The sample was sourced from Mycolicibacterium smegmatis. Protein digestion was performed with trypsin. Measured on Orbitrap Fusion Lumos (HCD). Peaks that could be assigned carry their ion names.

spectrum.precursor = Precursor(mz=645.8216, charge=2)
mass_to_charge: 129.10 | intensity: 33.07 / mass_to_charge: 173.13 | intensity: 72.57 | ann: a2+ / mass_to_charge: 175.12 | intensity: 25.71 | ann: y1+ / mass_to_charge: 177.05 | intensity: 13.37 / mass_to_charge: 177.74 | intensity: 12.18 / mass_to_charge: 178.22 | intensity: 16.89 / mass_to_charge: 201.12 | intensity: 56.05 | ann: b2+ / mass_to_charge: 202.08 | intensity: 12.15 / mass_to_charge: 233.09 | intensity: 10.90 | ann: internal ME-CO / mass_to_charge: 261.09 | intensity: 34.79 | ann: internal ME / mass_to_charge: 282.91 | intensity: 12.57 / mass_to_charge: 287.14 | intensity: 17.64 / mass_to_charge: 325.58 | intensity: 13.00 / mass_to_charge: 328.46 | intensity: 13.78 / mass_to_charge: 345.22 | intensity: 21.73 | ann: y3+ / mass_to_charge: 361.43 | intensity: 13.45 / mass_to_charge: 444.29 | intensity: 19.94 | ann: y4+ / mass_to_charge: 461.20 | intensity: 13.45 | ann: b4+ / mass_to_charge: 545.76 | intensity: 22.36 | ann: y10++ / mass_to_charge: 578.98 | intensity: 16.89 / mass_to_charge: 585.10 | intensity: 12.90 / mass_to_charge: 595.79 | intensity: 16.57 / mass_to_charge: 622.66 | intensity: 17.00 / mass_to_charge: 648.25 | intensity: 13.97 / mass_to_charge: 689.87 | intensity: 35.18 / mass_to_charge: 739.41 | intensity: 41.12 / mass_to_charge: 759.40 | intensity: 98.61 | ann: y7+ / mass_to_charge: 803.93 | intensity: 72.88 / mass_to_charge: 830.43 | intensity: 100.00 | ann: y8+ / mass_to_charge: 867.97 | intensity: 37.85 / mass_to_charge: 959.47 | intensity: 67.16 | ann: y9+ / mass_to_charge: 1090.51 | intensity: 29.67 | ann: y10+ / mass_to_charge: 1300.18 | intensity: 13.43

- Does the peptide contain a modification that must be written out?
  No, none to report.

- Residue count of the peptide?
  A total of 12 residues.

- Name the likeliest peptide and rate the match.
  SLMEAGEEVGIR, probability 0.99

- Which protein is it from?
  2Fe-2S iron-sulfur cluster binding domain protein (MSMEG_1885, A0QTL3), residues 320 to 331.

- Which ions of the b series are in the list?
  b2 and b4.